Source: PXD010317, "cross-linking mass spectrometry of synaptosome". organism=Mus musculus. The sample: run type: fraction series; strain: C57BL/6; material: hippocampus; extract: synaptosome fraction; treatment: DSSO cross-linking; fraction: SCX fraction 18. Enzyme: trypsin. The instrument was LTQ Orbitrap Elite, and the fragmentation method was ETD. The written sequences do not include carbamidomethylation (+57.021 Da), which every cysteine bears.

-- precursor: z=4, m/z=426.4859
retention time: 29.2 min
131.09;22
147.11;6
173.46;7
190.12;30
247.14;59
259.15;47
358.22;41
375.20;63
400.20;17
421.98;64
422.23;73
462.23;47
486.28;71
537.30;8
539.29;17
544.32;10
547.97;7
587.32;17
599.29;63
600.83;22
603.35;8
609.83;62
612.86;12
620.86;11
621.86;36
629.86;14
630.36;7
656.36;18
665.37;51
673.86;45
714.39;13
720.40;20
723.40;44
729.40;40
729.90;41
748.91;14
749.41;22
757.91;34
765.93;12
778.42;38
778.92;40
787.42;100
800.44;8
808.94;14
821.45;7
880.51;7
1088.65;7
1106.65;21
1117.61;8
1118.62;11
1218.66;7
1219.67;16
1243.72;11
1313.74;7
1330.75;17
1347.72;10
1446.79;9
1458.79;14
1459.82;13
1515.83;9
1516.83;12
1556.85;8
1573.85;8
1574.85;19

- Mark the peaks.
  z1 (131.09), y1 (147.11), c2 (190.12), c3 (247.14), z2 (259.15), z3 (358.22), c4 (375.20), c5 (462.23), z4 (486.28), z15(3+) (539.29), z5 (587.32), c6 (599.29), y5 (603.35), c12(2+) (609.83), z11(2+) (621.86), z12(2+) (665.37), c13(2+) (673.86), c14(2+) (723.40), z13(2+) (729.40), z13(2+) iso1 (729.90), z14(2+) (757.91), c15(2+) (787.42), z8 (880.51), z10+H (1106.65), c11 (1117.61), c12 (1218.66), z11+H (1243.72), z12+H (1330.75), z14+H (1515.83), z14+H iso1 (1516.83), c15 (1573.85)

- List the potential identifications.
  1. ATGQSHKPVPPTQVQK (confidence 99%)

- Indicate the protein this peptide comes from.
  Calcium-dependent secretion activator 1 (Cadps, Q80TJ1), residues 620 to 635.

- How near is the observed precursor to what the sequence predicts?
  That is an error of -1.0 ppm, since the calculated m/z is 426.4863.